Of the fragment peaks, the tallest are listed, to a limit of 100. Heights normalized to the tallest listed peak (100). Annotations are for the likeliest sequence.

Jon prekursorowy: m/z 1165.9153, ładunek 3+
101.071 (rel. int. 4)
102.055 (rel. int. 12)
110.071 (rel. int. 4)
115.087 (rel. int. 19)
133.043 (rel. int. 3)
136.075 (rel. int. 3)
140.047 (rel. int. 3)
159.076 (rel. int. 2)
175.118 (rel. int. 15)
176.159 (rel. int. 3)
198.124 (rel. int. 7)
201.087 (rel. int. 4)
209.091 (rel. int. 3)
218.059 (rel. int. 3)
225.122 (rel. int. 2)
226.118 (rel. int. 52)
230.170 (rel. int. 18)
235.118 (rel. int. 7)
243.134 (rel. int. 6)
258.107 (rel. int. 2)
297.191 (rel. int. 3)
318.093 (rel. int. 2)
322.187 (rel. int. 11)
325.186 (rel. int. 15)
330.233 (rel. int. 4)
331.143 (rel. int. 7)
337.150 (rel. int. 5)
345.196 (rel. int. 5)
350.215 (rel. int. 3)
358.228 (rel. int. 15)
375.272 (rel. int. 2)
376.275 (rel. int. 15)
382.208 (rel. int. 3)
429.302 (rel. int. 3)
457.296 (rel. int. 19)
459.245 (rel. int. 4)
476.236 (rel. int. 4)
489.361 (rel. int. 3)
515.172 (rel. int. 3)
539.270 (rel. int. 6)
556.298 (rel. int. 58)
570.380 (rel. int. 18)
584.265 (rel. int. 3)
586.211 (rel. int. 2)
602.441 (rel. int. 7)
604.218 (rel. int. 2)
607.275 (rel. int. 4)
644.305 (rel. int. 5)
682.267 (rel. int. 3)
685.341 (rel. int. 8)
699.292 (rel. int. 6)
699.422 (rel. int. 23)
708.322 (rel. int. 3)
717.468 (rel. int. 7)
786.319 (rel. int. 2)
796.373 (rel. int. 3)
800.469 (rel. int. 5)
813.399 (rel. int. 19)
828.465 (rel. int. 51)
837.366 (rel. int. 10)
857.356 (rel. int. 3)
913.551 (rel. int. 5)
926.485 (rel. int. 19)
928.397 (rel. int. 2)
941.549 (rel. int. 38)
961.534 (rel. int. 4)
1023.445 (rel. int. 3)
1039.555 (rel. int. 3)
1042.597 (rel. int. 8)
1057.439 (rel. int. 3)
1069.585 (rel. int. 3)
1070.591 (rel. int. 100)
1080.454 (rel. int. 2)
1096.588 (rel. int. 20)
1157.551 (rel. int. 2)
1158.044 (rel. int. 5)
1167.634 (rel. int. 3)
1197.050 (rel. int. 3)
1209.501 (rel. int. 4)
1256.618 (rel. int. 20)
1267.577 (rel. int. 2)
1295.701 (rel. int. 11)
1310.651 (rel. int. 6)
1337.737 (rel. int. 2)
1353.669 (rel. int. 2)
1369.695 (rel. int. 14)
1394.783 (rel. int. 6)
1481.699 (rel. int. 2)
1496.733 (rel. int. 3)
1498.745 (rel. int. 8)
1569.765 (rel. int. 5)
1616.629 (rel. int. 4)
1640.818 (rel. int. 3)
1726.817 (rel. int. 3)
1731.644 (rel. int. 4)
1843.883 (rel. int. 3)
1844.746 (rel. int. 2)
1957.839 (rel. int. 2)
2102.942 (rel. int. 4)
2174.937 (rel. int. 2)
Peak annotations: 1070.591 b7 | 556.298 y4 | 226.118 internal PQ | 828.465 b5 | 941.549 b6 | 699.422 b4 | 1256.618 y10 | 1096.588 y9 | 813.399 y6 | 457.296 b2 | 926.485 y7 | 230.170 tag ion | 570.380 b3 | 358.228 b1 | 325.186 internal PQV | 175.118 y1 | 1369.695 y11 | 102.055 Imm-E | 1295.701 b9 | 322.187 y2 | 1498.745 y12 | 685.341 y5 | 1042.597 a7 | 235.118 internal PH | 331.143 internal LC[Carbamidomethyl]G | 198.124 internal PQ-CO | 243.134 internal LE | 539.270 y4-NH3 | 913.551 a6 | 800.469 a5 | 101.071 Imm-Q | 201.087 internal AE | 110.071 Imm-H | 330.233 a1 | 459.245 y3 | 796.373 y6-NH3 | 218.059 internal C[Carbamidomethyl]G | 382.208 internal PQVG | 584.265 internal PQVGSD | 133.043 Imm-C(cam) | 1640.818 y14 | 1167.634 b8 | 429.302 a2 | 225.122 internal LE-H2O | 318.093 internal SDD | 159.076 internal SA | 258.107 internal QE
Sequence: [TMT6plex]-QVLEELEPQVGSDDSAAELC[Carbamidomethyl]GLLQEPHFR
Reliability: firm, 99%
Bond coverage: 21 of 28
Source protein: Membrane palmitoylated protein 2 (NEMVEDRAFT_v1g116416, A7SFE0)

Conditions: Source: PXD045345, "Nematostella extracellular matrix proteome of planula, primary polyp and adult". Species of origin: Nematostella vectensis. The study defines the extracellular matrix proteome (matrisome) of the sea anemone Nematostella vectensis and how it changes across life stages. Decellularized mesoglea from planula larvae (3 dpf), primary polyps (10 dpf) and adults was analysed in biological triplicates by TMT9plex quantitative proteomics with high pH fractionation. Experimental condition: material: decellularized mesoglea (extracellular matrix). The proteins underwent trypsin digestion. For these measurements the instrument was Q Exactive.